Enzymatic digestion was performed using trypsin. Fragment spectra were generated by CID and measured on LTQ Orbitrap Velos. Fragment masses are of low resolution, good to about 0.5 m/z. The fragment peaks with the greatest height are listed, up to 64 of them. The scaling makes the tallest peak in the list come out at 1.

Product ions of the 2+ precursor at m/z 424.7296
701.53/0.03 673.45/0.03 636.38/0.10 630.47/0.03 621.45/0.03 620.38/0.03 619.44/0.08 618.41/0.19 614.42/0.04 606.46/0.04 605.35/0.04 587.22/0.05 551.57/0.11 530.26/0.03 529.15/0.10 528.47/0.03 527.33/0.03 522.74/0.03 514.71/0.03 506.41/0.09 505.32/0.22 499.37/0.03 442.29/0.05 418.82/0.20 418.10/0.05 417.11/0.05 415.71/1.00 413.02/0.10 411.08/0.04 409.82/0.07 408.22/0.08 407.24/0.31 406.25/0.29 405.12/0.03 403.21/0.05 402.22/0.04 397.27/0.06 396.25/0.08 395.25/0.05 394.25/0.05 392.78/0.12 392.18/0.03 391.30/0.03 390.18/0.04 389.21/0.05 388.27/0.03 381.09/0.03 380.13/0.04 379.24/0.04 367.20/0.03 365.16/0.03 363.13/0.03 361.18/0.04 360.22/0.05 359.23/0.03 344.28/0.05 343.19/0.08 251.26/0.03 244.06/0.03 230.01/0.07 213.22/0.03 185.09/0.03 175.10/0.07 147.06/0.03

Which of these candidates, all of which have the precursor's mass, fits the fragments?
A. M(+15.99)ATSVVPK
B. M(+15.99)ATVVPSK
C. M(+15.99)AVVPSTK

M(+15.99)ATSVVPK, choice A.

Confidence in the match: confident, 99%
Marked peaks:
- y_1, 147.06
- y_2, 244.06
- y_3, 343.19
- b_4-H2O, 389.21
- b_4, 407.24
- b_4 isotope, 408.22
- precursor-H2O 2+, 415.71
- y_4, 442.29
- y_5, 529.15
- y_5 isotope, 530.26
- b_6-H2O, 587.22
- b_6, 605.35